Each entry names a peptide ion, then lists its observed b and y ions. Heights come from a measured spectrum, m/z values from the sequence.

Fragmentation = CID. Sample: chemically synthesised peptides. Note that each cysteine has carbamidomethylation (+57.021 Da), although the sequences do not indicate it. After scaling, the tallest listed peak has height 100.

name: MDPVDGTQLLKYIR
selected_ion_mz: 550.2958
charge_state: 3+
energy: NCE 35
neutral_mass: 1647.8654
m_z: [175.119,226.137,247.075,288.203,290.184,344.127,346.726,403.268,443.196,451.266,517.821,546.332,558.223,579.361,599.810,603.846,615.244,653.380,681.342,692.445,701.906,716.292,737.884,759.420,805.529,844.351,933.588,957.435,1070.519,1091.657,1206.684]
i: [1,1,10,1,1,1,1,1,1,1,1,1,1,1,1,6,1,4,1,1,100,1,1,18,1,1,1,1,1,1,1]
label: ["y1","y3++","b2","y2","y4++","b3","y5++","y6++","b4","y3","y8++","y9++","b5","y4","b11++","y10++","b6","y11++","b12++","y5","y12++","b7","b13++","y13++","y6","b8","y7","b9","b10","y9","y10"]

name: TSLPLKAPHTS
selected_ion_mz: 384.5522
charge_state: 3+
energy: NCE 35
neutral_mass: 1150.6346
m_z: [189.087,207.098,221.108,256.627,302.171,320.674,320.705,344.156,356.224,377.216,399.224,425.743,441.209,473.279,482.285,512.246,512.308,523.803,525.801,640.341,640.403,711.440,753.425,808.493,850.478]
i: [15,4,1,6,4,3,3,1,4,1,1,46,5,44,100,7,7,5,50,3,3,1,1,1,2]
label: ["b2","y2","y4++","y5++","b3","y6++","b6++","y3","b7++","y7++","b4","y8++","y4","b9++","y9++","y5","b5","b10++","y10++","y6","b6","b7","y7","b8","y8"]

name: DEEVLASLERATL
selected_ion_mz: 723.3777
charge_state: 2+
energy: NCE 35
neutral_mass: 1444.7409
m_z: [233.150,245.077,304.187,374.119,395.227,460.288,473.188,487.287,536.822,571.788,586.272,589.330,601.343,607.307,657.830,665.864,702.414,744.341,789.446,857.425,860.484,973.568,986.468,1072.636,1142.569,1201.679,1213.606,1314.654]
i: [7,2,3,6,1,11,11,1,1,20,12,21,8,17,100,3,9,7,20,7,17,12,10,3,21,2,39,2]
label: ["y2","b2","y3","b3","y7++","y4","b4","y9++","y10++","b10++","b5","y5","y11++","b11++","b12++","y12++","y6","b7","y7","b8","y8","y9","b9","y10","b10","y11","b11","b12"]

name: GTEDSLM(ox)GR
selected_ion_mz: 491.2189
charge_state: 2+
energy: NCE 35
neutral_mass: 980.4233
m_z: [159.076,175.119,232.140,246.634,288.119,290.150,379.176,403.146,412.184,462.708,579.292,603.262,694.319,750.297,807.319,823.361]
i: [10,4,47,2,9,1,60,80,75,8,56,19,100,23,5,54]
label: ["b2","y1","y2","y4++","b3","y5++","y3","b4","y7++","y8++","y5","b6","y6","b7","b8","y7"]

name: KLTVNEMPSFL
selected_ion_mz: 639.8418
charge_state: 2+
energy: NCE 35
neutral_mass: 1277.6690
m_z: [242.186,279.170,343.198,343.234,366.202,442.302,457.244,463.255,500.760,556.345,574.294,594.296,685.388,723.338,816.428,837.381,913.481,936.450,1000.513,1037.497,1147.582,1150.581]
i: [2,10,2,2,2,11,2,81,2,22,36,17,15,2,100,9,2,2,19,4,9,1]
label: ["b2","y2","b6++","b3","y3","b4","b8++","y4","b9++","b5","b10++","y5","b6","y6","b7","y7","b8","y8","b9","y9","b10","y10"]

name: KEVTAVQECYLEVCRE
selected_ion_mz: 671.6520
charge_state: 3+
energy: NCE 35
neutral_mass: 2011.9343
m_z: [258.145,265.153,282.134,304.162,346.655,357.213,403.197,443.237,458.261,464.192,523.253,529.298,563.261,564.744,604.784,628.366,629.266,661.326,692.303,693.295,725.848,756.425,775.382,778.348,805.387,855.397,878.406,885.468,933.448,942.927,968.451,1045.498,1128.481,1208.562,1257.524,1321.646,1450.688,1549.757]
i: [4,1,1,11,2,5,4,5,8,26,11,6,30,12,13,38,16,9,25,19,23,6,24,10,18,16,25,23,100,47,10,3,3,2,1,1,1,1]
label: ["b2","b5++","y4++","y2","y5++","b3","y6++","b8++","b4","y3","b9++","b5","y4","y8++","b10++","b6","y9++","b11++","y5","y10++","b12++","b7","b13++","y12++","y6","b14++","y14++","b8","b15++","y15++","y7","b9","y8","b10","y9","b11","b12","b13"]